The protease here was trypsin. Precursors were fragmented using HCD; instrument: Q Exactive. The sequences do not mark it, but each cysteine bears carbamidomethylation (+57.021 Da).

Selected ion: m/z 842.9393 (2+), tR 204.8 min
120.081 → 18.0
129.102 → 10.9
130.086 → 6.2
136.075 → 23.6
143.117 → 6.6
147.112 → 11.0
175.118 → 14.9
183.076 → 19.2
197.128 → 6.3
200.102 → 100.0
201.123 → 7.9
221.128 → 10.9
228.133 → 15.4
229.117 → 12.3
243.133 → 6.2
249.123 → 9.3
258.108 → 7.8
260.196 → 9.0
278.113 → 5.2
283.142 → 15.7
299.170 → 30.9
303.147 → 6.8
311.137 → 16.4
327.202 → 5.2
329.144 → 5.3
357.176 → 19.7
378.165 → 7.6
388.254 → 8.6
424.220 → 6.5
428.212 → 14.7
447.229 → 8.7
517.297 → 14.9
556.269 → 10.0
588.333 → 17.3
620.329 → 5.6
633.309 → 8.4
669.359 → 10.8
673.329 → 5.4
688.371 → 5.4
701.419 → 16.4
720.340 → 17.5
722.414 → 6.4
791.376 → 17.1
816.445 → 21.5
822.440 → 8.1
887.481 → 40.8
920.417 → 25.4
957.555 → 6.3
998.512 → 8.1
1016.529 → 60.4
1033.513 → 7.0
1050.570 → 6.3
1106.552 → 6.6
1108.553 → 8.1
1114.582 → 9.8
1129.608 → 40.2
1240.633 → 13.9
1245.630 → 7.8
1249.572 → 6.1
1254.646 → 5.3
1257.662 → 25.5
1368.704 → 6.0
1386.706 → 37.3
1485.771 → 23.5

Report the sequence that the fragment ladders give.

Neutral mass 1683.864 Da (precursor m/z 842.9393, 2+).

y ladder as read from the C-terminus, with water plus a proton (19.018) as the base:
y1 147.112: +128.094 = K
y2 260.196: +113.084 = L/I
y3 388.254: +128.058 = Q
y4 517.297: +129.043 = E
y5 588.333: +71.036 = A
y6 701.419: +113.086 = L/I
y7 816.445: +115.026 = D
y8 887.481: +71.036 = A
y9 1016.529: +129.048 = E
y10 1129.608: +113.079 = L/I
y11 1257.662: +128.054 = Q
y12 1386.706: +129.044 = E
y13 1485.771: +99.065 = V
Between the last y ion and the whole peptide (MH+): 199.10 = a gap that fits A + Q (order open)

b series, read from the N-terminus, beginning at a proton (1.007):
b2 200.102: +199.095 = a gap that fits A + Q (order open)
b3 299.170: +99.068 = V
b4 428.212: +129.042 = E
b5 556.269: +128.057 = Q
b6 669.359: +113.090 = L/I

That gives [gap 199.095]VEQLEADLAEQLK; these steps do not settle the rest. I and L are not distinguished.

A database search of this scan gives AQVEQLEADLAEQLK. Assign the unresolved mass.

Gap 199.095 -> AQ (199.096)
Its calculated mass is 1683.868 Da, and the precursor gives 1683.864.

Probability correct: 0.99
Peak labels: 200.102 b2 | 1016.529 y9 | 887.481 y8 | 1129.608 y10 | 1386.706 y12 | 299.170 b3 | 1257.662 y11 | 1485.771 y13 | 816.445 y7 | 357.176 int(QVE) | 183.076 b2-NH3 | 588.333 y5 | 701.419 y6 | 228.133 int(QV) | 517.297 y4 | 428.212 b4 | 1240.633 y11-NH3 | 229.117 int(VE) | 147.112 y1 | 129.102 y1-H2O | 669.359 b6 | 556.269 b5 | 260.196 y2 | 388.254 y3 | 998.512 y9-H2O | 201.123 int(VE-CO) | 258.108 int(EQ) | 130.086 y1-NH3 | 243.133 int(LE) | 1368.704 y12-H2O | 620.329 y11-H2O++ | 329.144 int(AEQ)